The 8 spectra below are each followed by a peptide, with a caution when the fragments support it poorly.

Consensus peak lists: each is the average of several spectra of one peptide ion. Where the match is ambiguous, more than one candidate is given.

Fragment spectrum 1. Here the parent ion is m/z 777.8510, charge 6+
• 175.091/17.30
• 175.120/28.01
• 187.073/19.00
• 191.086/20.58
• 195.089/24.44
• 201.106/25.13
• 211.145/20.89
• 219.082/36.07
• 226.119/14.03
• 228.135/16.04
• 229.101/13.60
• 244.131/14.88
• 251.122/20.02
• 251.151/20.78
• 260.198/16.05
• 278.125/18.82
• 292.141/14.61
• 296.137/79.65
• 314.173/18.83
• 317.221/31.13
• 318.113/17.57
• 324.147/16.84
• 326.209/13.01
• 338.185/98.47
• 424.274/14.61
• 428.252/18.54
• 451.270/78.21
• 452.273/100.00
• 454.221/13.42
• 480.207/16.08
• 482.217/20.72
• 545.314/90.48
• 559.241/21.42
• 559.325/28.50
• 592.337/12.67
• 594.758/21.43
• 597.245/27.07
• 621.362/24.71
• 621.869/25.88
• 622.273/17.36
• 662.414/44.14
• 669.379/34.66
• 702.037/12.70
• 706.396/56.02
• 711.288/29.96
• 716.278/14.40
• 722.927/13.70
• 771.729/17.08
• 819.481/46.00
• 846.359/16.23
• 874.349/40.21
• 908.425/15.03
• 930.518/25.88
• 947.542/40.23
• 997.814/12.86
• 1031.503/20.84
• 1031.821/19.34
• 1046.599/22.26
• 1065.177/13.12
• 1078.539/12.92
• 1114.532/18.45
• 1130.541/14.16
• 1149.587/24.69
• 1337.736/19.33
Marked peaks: b3+ +TGH = 296.137, b4+ +W = 482.217, b5+ +D = 597.245, b6+ +N = 711.288, b7+ +Y = 874.349, b9++ +KD = 559.241, b10++ +A = 594.758, b3-H2O+ = 278.125, a4+ = 454.221, a7+ = 846.359
Assignment: TGHWDNYKDAM[+15.9949]FTTSSENREYC[+57.0215]IKPMNC[+57.0215]PGHVQIFNQGL (outside chance); or TGHWDNYKDAMFTTSSENREYC[+57.0215]IKPM[+15.9949]NC[+57.0215]PGHVQIFNQGL (outside chance)

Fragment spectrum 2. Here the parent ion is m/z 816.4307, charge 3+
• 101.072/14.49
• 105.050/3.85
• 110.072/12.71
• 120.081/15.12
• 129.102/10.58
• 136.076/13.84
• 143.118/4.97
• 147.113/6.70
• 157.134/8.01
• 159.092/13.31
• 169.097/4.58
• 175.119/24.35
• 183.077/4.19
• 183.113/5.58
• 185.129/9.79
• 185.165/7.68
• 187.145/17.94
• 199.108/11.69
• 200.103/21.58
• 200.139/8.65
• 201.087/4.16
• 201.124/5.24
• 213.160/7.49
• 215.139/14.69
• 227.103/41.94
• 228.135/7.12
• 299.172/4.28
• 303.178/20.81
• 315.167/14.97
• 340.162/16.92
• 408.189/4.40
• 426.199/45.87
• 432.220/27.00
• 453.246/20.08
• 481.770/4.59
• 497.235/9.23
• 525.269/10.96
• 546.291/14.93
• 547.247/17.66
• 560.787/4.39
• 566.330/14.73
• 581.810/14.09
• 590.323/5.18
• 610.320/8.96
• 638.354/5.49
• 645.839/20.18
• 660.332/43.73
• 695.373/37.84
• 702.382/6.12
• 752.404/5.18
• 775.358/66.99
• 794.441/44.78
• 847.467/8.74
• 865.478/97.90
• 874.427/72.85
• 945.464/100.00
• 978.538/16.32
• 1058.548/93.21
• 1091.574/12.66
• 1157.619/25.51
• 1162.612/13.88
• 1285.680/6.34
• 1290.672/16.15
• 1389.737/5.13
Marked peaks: y1+ +R = 175.119, y2+ +Q = 303.178, y3+ +E = 432.220, y4+ +D = 547.247, y5+ +I = 660.332, y6+ +D = 775.358, y7+ +V = 874.427, y8+ +A = 945.464, y9+ +L = 1058.548, y10+ +V = 1157.619, y11+ +Q = 1285.680, b3+ +TTH = 340.162, b4+ +I = 453.246, b5+ +L = 566.330, b6+ +E = 695.373, b7+ +V = 794.441, b8+ +A = 865.478, b9++ +P = 481.770, b10+ +E = 1091.574, b10++ = 546.291, b11+ +A = 1162.612, b11++ = 581.810, b12+ +Q = 1290.672, b12++ = 645.839, b13+ +V = 1389.737, b8-H2O+ = 847.467, internal LA-CO = 157.134, internal AP = 169.097, internal EA-H2O = 183.077, internal LA = 185.129, internal VL-CO = 185.165, internal PE-CO = 199.108, internal AQ = 200.103, internal QV-CO = 200.139, internal EA = 201.087, internal VL = 213.160, internal PE = 227.103, internal QV = 228.135, internal AQV = 299.172, internal PEAQ = 426.199, internal PEAQV = 525.269, internal PEAQVL = 638.354, Imm-Q = 101.072, Imm-H = 110.072
Assignment: TTHILEVAPEAQVLAVDIDEQR (secure)

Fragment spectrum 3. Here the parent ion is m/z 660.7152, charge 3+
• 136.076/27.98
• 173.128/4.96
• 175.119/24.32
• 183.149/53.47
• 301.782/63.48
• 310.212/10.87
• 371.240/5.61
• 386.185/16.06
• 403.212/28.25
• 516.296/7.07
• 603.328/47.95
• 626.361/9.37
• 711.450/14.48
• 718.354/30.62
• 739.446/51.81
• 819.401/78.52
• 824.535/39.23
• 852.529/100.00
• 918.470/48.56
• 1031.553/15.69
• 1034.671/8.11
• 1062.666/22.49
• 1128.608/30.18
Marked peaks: y1+ +R = 175.119, y3+ +PM = 403.212, y4+ +L = 516.296, y5+ +S = 603.328, y6+ +D = 718.354, y7+ +T = 819.401, y8+ +V = 918.470, y9+ +L = 1031.553, y10+ +P = 1128.608, b3+ +TLR = 371.240, b6+ +PTG = 626.361, b7+ +L = 739.446, b8+ +L = 852.529, b10+ +PL = 1062.666, y3-NH3+ = 386.185, a7+ = 711.450, a8+ = 824.535, a10+ = 1034.671, internal PLV = 310.212
Assignment: TLRPTGLLPLVTDSLPMR (secure)
Species: Escherichia coli

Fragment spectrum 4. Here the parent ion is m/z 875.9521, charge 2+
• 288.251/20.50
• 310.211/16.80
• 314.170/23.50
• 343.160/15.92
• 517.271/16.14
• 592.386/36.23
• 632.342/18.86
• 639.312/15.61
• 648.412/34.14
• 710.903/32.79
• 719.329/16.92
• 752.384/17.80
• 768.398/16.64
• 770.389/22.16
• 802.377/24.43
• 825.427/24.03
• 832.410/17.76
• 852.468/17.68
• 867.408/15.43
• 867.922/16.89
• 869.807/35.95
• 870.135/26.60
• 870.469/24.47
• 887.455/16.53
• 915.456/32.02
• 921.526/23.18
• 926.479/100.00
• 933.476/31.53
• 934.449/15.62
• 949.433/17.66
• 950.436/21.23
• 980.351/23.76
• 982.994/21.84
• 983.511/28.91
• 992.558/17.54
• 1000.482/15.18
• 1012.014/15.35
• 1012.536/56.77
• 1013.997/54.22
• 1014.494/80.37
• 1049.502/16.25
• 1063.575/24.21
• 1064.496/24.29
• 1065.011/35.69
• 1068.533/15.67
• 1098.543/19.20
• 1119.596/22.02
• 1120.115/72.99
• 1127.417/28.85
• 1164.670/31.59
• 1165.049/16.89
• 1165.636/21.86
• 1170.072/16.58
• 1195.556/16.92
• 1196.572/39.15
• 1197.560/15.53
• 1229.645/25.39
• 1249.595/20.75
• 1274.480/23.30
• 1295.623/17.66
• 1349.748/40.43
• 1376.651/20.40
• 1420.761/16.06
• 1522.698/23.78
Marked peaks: y5+ = 592.386, y8+ +TLD = 921.526, y9+ +A = 992.558, y10+ +A = 1063.575, y11+ +T = 1164.670, y14+ +GGA = 1349.748, y15+ +A = 1420.761, y15++ = 710.903, y16++ +D = 768.398, y17++ +N = 825.427, p-NH3++ = 867.408, p-NH3++ M+1 = 867.922
Assignment: TNDAGGATAATLDGLFKK (secure)

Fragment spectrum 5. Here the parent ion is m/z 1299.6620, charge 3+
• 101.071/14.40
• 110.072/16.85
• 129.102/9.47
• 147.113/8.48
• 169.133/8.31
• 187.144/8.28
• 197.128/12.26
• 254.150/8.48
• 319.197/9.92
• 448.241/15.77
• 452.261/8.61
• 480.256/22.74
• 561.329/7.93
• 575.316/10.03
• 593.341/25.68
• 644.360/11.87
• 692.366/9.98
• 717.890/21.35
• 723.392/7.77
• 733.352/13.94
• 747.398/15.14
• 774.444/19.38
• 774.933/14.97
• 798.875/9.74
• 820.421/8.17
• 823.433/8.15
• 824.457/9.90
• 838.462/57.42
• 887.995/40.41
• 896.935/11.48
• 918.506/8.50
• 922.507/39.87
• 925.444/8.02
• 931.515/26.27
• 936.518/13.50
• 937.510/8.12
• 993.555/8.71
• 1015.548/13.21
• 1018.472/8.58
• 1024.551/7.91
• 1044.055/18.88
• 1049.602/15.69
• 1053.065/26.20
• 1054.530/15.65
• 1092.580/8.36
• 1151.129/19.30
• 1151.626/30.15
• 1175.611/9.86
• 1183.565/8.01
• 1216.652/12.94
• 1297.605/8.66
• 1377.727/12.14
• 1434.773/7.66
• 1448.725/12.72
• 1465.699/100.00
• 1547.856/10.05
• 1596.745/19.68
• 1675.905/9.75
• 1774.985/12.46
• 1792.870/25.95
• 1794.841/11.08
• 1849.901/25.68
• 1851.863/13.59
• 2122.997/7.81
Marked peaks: y1+ +K = 147.113, y3+ +AT = 319.197, y4+ +E = 448.241, y5+ +I = 561.329, y6+ +M = 692.366, y7+ +Q = 820.421, y9+ +SF = 1054.530, y10+ +E = 1183.565, y11+ +N = 1297.605, y13+ +PA = 1465.699, y13++ = 733.352, y14+ +M = 1596.745, y14++ = 798.875, y16+ +PV = 1792.870, y16++ = 896.935, y17+ +G = 1849.901, y17++ = 925.444, y18++ +W = 1018.472, y19+ +S = 2122.997, b4+ = 480.256, b5+ +I = 593.341, b7+ +ET = 823.433, b8+ +L = 936.518, b9+ +I = 1049.602, b11++ +TH = 644.360, b12+ +F = 1434.773, b12++ = 717.890, b13+ +L = 1547.856, b13++ = 774.444, b14+ +Q = 1675.905, b14++ = 838.462, b15+ +V = 1774.985, b15++ = 887.995, b16++ +S = 931.515, b17++ +W = 1024.551, b18++ +G = 1053.065, b20++ +PV = 1151.129, b21++ +M = 1216.652, y1-H2O+ = 129.102, b2-H2O+ = 197.128, b8-H2O+ = 918.506, b16-H2O++ = 922.507, b17-H2O++ = 1015.548, b18-H2O++ = 1044.055, b19-H2O++ = 1092.580, a2+ = 187.144, a4+ = 452.261, internal GPV = 254.150, Imm-Q = 101.071, Imm-H = 110.072, b13++ M+1 = 774.933, b8+ M+1 = 937.510, b20++ M+1 = 1151.626
Assignment: TLQHIETLITHFLQVSWGPVMPANESFQMIEATK (secure)
Species: Escherichia coli

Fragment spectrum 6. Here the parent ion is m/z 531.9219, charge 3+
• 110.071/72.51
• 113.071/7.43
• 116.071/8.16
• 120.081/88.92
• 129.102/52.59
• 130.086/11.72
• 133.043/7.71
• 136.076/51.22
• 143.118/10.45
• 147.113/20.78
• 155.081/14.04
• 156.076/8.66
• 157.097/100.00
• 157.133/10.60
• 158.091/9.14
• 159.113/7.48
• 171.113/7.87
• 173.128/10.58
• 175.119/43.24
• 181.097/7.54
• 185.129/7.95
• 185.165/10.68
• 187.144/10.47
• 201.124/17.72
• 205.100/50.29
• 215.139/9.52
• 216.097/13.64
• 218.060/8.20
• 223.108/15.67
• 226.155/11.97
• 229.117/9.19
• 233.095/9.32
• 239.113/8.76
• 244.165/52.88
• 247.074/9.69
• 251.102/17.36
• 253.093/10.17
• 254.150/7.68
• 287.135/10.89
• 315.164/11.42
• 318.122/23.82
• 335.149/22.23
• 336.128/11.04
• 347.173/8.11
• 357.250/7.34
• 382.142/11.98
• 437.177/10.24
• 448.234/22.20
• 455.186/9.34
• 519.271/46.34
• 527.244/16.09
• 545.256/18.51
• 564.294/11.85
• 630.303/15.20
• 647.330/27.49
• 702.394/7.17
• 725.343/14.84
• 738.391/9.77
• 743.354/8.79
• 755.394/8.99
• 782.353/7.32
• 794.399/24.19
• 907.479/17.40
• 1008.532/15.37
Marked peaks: y1+ +R = 175.119, y2+ +C[+57.0215] = 335.149, y3+ +I = 448.234, y4+ +A = 519.271, y5+ +Q = 647.330, y6+ +F = 794.399, y7+ +L = 907.479, y8+ +T = 1008.532, b2+ +TM = 233.095, b11++ = 630.303, y1-NH3+ = 158.091, y2-NH3+ = 318.122, y9-H2O++ = 564.294, b7-H2O+ = 782.353, a2+ = 205.100, internal AI-CO = 157.133, internal AI = 185.129, internal TL-CO = 187.144, internal TL = 215.139, internal HT = 239.113, internal DH = 253.093, internal FQA = 347.173, internal TDHT = 455.186, Imm-H = 110.071, Imm-F = 120.081, Imm-C(cam) = 133.043
Assignment: TMTDHTLFQAIC[+57.0215]R (secure)

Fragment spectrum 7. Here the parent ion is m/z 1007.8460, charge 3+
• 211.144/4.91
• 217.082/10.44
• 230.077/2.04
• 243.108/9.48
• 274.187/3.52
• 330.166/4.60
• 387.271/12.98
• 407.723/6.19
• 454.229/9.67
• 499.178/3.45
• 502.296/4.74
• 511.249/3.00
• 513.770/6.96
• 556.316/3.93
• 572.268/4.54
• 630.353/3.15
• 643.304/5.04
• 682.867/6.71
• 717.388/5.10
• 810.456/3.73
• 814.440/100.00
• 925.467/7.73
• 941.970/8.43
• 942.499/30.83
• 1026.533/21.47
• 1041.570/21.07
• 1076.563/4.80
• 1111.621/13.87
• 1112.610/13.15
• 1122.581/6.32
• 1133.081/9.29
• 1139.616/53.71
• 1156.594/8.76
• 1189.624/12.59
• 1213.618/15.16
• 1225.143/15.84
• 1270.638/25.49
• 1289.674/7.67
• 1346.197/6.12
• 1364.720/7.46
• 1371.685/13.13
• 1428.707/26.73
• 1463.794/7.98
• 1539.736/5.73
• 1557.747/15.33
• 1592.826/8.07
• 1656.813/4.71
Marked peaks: y2+ +VR = 274.187, y3+ +L = 387.271, y4+ +D = 502.296, y5+ +Q = 630.353, y6+ +S = 717.388, y7+ +P = 814.440, y7++ = 407.723, y8+ +Q = 942.499, y9+ +V = 1041.570, y10+ +D = 1156.594, y11+ +G = 1213.618, y12+ +G = 1270.638, y13+ +T = 1371.685, y14+ +G = 1428.707, y15+ +E = 1557.747, y16+ +V = 1656.813, y24++ = 1289.674, b2+ +TD = 217.082, b3+ +I = 330.166, b5+ +NQ = 572.268, b6+ +A = 643.304, b9+ +LNR = 1026.533, b9++ = 513.770, b10+ +L = 1139.616, y8-NH3+ = 925.467, y15-H2O+ = 1539.736, b10-NH3+ = 1122.581, a10+ = 1111.621, internal LP = 211.144, internal GGD = 230.077, internal NQ = 243.108, a10+ M+1 = 1112.610
Assignment: TDINQALNRLPQ[+0.9840]VEGTGGDVQPSQDLVR (favoured); or TDIN[+0.9840]QALNRLPQVEGTGGDVQPSQDLVR (outside chance); or TDINQALN[+0.9840]RLPQVEGTGGDVQPSQDLVR (outside chance)
Species: Escherichia coli

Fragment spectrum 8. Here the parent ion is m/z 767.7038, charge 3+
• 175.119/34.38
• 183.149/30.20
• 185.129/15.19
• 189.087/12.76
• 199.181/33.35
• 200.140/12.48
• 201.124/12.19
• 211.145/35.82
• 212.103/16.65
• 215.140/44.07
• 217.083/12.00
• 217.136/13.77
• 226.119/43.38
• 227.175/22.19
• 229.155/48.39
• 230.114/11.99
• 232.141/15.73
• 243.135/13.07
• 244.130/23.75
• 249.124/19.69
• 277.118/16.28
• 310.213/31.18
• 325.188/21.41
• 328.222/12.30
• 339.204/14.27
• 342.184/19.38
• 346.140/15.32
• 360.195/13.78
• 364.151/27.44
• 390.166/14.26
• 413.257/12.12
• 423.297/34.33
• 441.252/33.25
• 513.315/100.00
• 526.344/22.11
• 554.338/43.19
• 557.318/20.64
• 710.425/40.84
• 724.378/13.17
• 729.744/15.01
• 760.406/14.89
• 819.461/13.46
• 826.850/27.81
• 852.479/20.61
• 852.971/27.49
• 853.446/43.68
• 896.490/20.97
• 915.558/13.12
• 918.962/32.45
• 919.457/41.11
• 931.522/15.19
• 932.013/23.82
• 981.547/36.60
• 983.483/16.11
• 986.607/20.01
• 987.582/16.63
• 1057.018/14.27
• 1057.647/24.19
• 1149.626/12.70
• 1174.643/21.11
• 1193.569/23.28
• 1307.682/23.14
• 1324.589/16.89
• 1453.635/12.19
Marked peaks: y1+ +R = 175.119, y4+ +PQL = 513.315, y12++ = 760.406, y14++ +GE = 853.446, y15++ +M = 918.962, y16++ +E = 983.483, y17++ +F = 1057.018, b2+ +TS = 189.087, y15++ M+1 = 919.457
Assignment: TSFEMGEVFLNFRDDPQLR (probable)
Species: Escherichia coli

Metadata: Organism of origin: Escherichia coli. Precursor fragmentation: HCD.